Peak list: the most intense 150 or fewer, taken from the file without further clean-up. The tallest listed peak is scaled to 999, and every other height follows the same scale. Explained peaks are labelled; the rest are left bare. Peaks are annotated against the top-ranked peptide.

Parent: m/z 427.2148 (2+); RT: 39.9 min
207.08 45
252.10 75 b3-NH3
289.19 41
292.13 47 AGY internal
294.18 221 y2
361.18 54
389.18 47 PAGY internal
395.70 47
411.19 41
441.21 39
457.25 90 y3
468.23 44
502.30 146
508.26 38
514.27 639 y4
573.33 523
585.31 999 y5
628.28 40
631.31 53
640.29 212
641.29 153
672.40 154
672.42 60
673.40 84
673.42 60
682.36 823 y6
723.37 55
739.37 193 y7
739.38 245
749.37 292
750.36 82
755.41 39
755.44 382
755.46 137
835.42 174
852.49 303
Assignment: NGPAGYFK (confidence 99%)
Modifications: none; Intensity explained: 47%; Observed mass: 852.415 Da

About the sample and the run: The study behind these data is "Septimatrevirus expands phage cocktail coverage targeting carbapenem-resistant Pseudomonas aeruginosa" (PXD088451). Cleaved with trypsin. MS used: timsTOF HT.